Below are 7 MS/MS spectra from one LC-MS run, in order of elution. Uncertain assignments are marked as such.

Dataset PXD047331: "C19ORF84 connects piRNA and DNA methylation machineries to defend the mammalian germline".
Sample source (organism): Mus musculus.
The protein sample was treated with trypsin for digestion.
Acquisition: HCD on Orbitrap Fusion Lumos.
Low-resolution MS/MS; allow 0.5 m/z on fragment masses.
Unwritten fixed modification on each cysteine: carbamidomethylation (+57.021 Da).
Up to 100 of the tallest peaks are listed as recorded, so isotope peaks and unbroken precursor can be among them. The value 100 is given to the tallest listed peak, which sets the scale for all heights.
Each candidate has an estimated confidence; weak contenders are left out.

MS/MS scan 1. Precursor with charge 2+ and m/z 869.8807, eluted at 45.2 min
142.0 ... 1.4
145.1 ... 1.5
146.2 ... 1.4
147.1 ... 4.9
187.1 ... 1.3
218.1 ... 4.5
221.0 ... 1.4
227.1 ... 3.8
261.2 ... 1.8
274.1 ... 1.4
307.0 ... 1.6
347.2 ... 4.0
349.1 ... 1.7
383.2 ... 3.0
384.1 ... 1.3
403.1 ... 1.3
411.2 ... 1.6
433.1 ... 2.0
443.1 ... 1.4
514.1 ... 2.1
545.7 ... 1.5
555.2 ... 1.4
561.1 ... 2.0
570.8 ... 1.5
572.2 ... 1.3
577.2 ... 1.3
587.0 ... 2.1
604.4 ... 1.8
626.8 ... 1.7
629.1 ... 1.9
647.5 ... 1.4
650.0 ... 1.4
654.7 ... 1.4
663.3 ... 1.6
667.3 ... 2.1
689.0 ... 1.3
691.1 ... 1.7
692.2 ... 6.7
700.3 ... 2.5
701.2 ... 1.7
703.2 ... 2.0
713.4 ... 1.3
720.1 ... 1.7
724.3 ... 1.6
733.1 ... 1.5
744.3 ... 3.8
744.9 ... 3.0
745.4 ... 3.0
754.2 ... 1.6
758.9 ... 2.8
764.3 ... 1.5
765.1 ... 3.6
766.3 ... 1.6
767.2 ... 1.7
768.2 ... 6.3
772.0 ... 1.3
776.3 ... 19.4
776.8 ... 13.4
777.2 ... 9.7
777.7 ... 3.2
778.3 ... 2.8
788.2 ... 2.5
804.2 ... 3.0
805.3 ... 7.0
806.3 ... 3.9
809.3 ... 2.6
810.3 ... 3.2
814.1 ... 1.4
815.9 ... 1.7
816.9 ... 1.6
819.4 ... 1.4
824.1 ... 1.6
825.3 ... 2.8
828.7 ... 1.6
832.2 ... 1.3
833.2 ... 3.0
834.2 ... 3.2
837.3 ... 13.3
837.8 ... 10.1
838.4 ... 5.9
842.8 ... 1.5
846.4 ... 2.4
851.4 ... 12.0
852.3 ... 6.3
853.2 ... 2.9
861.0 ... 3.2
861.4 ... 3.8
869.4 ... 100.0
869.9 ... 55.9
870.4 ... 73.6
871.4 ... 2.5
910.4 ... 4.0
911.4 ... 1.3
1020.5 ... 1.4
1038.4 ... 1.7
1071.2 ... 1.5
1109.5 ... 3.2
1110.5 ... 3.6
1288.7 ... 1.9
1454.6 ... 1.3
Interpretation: GEPESEAKGEM(ox)ETEAK selected as M+1 (99%)
Modified residues: oxidation on M11 | Calculated mass: 1736.7411 Da | Source protein: Germ cell nuclear acidic protein (Gcna, A0A1D9BZF0)
Peak assignments: 147.1: y1; 187.1: b2; 218.1: y2; 347.2: y3; 555.2: y10^2; 577.2: y5; 629.1: b6; 663.3: y12^2; 700.3: b7; 724.3: y6; 776.3: y14^2; 810.3: b8-H2O; 910.4: y8; 911.4: y8+i; 1020.5: y9-H2O; 1038.4: y9; 1109.5: y10; 1454.6: y13

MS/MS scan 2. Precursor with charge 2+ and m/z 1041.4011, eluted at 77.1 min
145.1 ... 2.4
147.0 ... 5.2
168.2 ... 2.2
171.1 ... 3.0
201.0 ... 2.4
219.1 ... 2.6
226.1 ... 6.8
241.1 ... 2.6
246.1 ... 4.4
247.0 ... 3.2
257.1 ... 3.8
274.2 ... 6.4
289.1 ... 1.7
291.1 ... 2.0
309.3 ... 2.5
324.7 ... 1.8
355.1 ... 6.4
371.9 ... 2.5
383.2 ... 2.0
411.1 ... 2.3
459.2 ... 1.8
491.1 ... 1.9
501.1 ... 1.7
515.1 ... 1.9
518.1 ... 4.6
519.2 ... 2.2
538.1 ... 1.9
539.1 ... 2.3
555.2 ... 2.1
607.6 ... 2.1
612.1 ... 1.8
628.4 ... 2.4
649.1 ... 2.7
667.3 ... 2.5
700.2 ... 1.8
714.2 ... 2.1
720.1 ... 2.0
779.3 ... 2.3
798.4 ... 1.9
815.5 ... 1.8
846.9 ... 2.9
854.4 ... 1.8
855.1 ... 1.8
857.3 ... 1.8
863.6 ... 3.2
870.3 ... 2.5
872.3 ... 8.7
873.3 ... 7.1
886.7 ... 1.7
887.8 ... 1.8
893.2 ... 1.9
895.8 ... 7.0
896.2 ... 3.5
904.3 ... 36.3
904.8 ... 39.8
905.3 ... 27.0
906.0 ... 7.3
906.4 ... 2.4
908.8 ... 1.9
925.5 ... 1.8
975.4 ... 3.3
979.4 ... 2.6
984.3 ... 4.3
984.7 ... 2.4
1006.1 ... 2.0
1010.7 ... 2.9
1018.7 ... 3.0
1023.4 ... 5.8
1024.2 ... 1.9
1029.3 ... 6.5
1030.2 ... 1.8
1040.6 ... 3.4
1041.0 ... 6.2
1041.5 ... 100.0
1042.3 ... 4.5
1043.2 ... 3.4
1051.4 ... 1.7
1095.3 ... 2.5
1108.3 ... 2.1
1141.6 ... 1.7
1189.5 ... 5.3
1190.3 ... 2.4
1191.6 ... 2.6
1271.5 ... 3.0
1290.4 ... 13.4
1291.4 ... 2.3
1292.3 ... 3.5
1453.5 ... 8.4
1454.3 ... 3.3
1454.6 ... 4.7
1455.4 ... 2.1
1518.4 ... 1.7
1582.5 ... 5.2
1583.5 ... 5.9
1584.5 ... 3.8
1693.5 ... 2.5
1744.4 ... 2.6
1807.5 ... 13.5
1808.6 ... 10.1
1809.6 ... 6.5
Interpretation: ICPQEYTCCTTEM(ox)EDK selected as M+1 (99%)
Modified residues: oxidation on M13 | Calculated mass: 2079.7894 Da | Source protein: Glypican-6 (Gpc6, Q9R087)
Peak assignments: 147.0: y1; 246.1: a2; 257.1: b2-NH3; 274.2: b2; 538.1: y4; 649.1: y5-H2O; 667.3: y5; 904.8: y14^2; 975.4: y15-H2O^2; 984.3: y15^2; 1029.3: y8; 1030.2: y8+i; 1189.5: y9; 1190.3: y9+i; 1290.4: y10; 1291.4: y10+i; 1453.5: y11; 1454.3: y11+i; 1582.5: y12; 1583.5: y12+i; 1693.5: y13-NH3; 1807.5: y14; 1808.6: y14+i

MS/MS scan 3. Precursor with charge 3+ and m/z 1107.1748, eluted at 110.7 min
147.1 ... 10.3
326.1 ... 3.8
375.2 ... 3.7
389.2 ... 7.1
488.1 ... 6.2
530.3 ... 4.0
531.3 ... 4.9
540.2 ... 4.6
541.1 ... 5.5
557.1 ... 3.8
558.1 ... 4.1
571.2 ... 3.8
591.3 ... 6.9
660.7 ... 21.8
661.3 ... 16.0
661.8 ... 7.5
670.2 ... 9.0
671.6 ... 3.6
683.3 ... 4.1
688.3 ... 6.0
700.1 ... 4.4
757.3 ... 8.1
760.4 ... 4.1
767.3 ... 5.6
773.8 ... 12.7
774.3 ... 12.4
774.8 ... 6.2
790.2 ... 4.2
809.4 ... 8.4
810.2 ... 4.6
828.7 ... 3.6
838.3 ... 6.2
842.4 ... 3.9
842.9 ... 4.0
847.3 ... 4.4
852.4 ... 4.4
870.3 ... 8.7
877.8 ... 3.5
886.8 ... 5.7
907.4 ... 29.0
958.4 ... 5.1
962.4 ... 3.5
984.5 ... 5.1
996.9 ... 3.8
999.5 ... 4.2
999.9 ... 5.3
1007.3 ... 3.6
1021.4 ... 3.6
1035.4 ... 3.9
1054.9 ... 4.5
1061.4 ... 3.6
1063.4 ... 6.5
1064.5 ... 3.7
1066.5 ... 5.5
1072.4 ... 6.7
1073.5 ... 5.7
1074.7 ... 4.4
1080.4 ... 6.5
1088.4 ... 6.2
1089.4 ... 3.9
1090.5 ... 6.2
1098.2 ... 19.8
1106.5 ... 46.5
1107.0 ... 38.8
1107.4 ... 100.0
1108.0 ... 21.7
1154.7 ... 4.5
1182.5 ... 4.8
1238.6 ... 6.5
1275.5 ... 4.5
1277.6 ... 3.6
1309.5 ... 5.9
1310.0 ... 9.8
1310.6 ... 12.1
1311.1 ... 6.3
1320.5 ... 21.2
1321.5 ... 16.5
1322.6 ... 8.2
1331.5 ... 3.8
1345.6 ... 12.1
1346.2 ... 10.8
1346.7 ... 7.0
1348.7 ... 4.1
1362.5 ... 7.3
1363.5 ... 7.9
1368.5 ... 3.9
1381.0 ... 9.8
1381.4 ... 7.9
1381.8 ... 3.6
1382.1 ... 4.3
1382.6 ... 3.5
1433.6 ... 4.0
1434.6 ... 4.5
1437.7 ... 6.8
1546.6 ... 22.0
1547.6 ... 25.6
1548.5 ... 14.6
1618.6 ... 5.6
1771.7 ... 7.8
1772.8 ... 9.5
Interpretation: TNDGGLAAGSPAM(ox)HVASFAPEPCTDNSDSLIAK selected as M+2 (80%); or something unlisted (20%)
Peak assignments: 147.1: y1; 531.3: y5; 540.2: b6-H2O; 541.1: b6-NH3; 558.1: b6; 660.7: y12^2; 683.3: b8-NH3; 700.1: b8; 757.3: b9; 773.8: y14^2; 809.4: y15^2; 847.3: y8; 886.8: b19^2; 962.4: y9; 999.5: b21^2; 1063.4: y10; 1064.5: y10+i; 1080.4: y20^2; 1310.0: y25^2; 1320.5: y12; 1321.5: y12+i; 1345.6: y26^2; 1381.0: y27^2; 1546.6: y14; 1547.6: y14+i; 1771.7: b19; 1772.8: b19+i

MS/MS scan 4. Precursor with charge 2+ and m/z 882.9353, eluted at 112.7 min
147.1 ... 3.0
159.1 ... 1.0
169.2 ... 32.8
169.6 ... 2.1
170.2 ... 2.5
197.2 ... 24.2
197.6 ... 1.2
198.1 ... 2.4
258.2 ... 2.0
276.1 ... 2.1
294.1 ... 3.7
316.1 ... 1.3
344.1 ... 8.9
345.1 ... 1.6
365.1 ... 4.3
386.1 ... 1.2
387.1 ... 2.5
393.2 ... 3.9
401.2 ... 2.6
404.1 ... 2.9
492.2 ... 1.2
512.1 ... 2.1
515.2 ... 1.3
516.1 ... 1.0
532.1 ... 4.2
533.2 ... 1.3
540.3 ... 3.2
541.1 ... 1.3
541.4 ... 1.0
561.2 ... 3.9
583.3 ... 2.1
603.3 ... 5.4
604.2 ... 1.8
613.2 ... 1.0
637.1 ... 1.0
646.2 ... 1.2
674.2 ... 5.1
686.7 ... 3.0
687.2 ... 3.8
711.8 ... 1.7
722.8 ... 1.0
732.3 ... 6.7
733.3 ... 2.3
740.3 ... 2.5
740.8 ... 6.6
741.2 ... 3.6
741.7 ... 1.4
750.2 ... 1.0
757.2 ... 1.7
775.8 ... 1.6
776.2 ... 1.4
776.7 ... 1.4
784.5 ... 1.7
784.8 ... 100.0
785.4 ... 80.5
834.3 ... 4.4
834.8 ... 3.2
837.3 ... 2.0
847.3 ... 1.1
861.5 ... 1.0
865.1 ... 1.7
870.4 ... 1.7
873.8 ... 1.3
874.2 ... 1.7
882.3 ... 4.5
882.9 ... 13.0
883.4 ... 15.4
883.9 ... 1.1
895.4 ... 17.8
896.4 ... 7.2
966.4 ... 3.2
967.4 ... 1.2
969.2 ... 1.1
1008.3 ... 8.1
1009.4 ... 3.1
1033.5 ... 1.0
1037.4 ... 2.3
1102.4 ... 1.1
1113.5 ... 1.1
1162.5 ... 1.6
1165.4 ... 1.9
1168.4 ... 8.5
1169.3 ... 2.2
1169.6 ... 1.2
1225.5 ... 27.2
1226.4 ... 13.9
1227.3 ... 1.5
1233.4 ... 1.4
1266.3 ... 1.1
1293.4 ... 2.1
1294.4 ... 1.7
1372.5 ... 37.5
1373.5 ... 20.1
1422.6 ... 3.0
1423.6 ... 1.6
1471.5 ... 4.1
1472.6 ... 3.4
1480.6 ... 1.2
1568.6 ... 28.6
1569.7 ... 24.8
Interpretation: PVPVFGCIYEAQQEK (99%)
Modified residues: only the fixed ones | Calculated mass: 1763.8553 Da
Peak assignments: 147.1: y1; 169.2: a2; 197.2: b2; 294.1: b3; 387.1: y3-NH3; 393.2: b4; 404.1: y3; 512.1: a5; 532.1: y4; 533.2: y4+i; 540.3: b5; 541.1: b5+i; 603.3: y5; 604.2: y5+i; 686.7: y11^2; 732.3: y6; 733.3: y6+i; 740.3: b7-NH3; 784.8: y13^2; 834.3: y14^2; 895.4: y7; 896.4: y7+i; 1008.3: y8; 1009.4: y8+i; 1033.5: b9; 1168.4: y9; 1169.3: y9+i; 1225.5: y10; 1226.4: y10+i; 1372.5: y11; 1373.5: y11+i; 1568.6: y13; 1569.7: y13+i

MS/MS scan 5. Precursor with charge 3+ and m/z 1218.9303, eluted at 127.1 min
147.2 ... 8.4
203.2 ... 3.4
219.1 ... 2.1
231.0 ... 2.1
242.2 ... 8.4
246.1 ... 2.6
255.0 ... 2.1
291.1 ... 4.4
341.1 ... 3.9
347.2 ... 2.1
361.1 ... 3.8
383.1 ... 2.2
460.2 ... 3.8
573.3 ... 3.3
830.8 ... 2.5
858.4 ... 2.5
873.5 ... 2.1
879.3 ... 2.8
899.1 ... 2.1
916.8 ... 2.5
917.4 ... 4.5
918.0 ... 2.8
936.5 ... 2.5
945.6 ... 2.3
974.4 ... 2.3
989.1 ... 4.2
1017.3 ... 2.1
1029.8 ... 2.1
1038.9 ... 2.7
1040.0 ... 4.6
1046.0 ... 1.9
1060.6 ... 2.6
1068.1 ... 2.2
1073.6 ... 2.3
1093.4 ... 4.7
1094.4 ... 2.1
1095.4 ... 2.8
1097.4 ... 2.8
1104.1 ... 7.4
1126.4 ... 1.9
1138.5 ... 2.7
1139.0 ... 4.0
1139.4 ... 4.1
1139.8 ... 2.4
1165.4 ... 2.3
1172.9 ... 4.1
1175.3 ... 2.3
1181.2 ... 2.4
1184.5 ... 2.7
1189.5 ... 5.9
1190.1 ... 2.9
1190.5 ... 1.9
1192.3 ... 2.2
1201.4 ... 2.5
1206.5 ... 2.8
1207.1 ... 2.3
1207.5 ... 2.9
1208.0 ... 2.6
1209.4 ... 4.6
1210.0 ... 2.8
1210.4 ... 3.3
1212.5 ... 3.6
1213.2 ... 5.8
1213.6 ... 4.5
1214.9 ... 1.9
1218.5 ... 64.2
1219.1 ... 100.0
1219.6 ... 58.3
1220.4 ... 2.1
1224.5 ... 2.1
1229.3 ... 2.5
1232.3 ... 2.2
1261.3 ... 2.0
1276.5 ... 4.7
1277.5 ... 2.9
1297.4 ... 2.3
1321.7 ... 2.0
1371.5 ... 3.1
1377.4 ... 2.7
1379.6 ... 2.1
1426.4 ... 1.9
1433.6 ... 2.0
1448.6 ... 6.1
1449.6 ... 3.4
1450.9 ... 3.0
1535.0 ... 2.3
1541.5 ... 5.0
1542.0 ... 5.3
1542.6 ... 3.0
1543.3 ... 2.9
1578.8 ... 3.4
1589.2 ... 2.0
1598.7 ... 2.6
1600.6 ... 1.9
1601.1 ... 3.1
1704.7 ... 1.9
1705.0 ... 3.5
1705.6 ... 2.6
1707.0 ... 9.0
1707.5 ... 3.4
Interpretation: LQVLDQELEHKDPDTWEEATSEDSSVVIVDVK selected as M+1 (98%)
Modified residues: none | Calculated mass: 3652.7632 Da
Peak assignments: 147.2: y1; 242.2: b2; 246.1: y2; 341.1: b3; 361.1: y3; 460.2: y4; 573.3: y5; 830.8: b14^2; 858.4: y8; 945.6: y9; 974.4: b16^2; 1038.9: b17^2; 1046.0: y19-H2O^2; 1060.6: y10; 1138.5: y30^3; 1139.4: b19^2; 1190.1: b20^2; 1276.5: y12; 1277.5: y12+i; 1297.4: b22^2; 1377.4: y13; 1541.5: b27^2; 1543.3: y27^2; 1601.1: y28^2; 1705.0: b30^2; 1707.0: y30^2

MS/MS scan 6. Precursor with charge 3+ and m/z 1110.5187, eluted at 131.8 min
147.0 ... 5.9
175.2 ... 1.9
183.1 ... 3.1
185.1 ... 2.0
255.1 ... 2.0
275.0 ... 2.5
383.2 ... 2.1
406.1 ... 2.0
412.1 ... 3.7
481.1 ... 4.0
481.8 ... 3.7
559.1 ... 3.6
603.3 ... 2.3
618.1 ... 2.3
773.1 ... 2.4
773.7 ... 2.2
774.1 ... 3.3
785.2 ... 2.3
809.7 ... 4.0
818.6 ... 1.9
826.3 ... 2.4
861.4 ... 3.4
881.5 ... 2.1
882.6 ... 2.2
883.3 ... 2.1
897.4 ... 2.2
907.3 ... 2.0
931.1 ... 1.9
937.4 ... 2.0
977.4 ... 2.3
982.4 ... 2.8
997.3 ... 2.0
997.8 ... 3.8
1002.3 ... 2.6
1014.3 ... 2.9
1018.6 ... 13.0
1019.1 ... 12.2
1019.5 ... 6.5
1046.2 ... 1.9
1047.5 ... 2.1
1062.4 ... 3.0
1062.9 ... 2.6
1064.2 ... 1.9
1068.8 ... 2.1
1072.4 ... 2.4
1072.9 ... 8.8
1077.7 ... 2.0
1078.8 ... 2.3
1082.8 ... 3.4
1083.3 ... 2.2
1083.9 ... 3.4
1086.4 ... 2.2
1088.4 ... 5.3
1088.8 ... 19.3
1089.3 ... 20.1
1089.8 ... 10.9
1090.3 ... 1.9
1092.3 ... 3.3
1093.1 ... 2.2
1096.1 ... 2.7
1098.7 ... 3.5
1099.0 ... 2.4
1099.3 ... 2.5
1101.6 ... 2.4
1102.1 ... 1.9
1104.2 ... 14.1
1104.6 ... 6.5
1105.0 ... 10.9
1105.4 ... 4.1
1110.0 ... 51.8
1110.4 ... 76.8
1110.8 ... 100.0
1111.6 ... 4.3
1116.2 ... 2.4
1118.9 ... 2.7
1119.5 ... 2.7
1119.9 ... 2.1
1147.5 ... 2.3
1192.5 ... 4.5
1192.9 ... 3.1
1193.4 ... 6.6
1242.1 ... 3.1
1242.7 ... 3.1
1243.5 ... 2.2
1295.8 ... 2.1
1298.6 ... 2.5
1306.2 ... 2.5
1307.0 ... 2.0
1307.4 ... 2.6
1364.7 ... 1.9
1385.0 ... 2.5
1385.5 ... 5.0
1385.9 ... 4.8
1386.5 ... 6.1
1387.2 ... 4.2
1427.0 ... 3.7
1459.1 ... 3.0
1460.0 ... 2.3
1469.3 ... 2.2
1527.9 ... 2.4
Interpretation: NCHM(ox)GTQVFLCSLFAPVCLDRPIYPCR selected as M+2 (95%)
Modified residues: oxidation on M4 | Calculated mass: 3326.5280 Da | Source protein: Secreted frizzled-related protein 1 (Sfrp1, Q8C4U3)
Peak assignments: 175.2: y1; 275.0: b2; 412.1: b3; 559.1: b4; 882.6: y14^2; 982.4: y16^2; 1018.6: y25^3; 1062.4: y17^2; 1104.2: precursor-H2O^3; 1118.9: y18^2; 1192.5: y19^2; 1242.1: y20^2; 1306.2: y21^2; 1364.7: b11; 1385.5: y23^2

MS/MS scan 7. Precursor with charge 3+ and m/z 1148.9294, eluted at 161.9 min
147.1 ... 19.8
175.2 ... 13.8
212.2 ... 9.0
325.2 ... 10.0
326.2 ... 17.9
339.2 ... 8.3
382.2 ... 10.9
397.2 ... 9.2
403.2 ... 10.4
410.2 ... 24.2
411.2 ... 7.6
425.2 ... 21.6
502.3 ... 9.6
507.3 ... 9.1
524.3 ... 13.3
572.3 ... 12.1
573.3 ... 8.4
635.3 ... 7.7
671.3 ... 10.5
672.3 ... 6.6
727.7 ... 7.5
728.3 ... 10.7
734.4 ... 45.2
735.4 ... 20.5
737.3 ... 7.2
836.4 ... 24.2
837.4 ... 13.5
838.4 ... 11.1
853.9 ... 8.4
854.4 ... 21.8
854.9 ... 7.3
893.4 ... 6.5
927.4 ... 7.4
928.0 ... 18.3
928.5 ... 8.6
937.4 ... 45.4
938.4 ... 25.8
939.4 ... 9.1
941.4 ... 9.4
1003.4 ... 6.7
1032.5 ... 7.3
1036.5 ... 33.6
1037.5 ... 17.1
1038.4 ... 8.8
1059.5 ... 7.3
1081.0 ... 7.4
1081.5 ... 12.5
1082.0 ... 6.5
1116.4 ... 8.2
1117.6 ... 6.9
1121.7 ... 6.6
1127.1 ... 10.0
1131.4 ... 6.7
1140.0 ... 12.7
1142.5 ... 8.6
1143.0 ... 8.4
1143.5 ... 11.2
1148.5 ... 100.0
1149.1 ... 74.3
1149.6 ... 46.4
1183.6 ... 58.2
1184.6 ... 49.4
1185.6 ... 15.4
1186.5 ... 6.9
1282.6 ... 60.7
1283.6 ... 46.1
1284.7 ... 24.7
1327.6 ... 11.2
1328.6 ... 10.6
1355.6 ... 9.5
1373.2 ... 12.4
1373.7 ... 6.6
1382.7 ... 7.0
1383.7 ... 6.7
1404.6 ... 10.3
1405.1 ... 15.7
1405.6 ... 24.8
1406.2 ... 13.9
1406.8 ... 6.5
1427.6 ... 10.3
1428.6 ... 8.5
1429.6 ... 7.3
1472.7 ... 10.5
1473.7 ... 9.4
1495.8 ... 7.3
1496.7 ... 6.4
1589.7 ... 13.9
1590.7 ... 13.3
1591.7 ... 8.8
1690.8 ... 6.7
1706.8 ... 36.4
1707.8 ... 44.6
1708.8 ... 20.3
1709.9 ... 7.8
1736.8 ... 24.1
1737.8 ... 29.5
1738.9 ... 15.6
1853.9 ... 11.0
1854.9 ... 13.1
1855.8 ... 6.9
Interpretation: GPIAAPQVPLDGADTSVFPNNVVFVTGNYVLDR selected as M+2 (85%); or GPIAAPQVPLDGADTSVFPN(deam)NVVFVTGNYVLDR selected as M+1 (5%)
Modified residues: none | Calculated mass: 3441.7569 Da | Source protein: 7SK snRNA methylphosphate capping enzyme (Mepce, Q8K3A9)
Peak assignments for the leading candidate: 175.2: y1; 339.2: b4; 382.2: a5; 403.2: y3; 410.2: b5; 411.2: b5+i; 502.3: y4; 507.3: b6; 635.3: b7; 734.4: b8; 735.4: b8+i; 836.4: y7; 837.4: y7+i; 854.4: y15^2; 927.4: y16^2; 937.4: y8; 938.4: y8+i; 1036.5: y9; 1037.5: y9+i; 1059.5: b11; 1081.5: b22^2; 1116.4: b12; 1117.6: b12+i; 1121.7: b23-H2O^2; 1142.5: precursor-H2O^3; 1183.6: y10; 1184.6: y10+i; 1282.6: y11; 1283.6: y11+i; 1355.6: y25^2; 1404.6: y26^2; 1472.7: b16-H2O; 1473.7: b16-H2O+i; 1495.8: y13; 1496.7: y13+i; 1589.7: b17; 1590.7: b17+i; 1706.8: y15; 1707.8: y15+i; 1736.8: b18; 1737.8: b18+i; 1853.9: y16; 1854.9: y16+i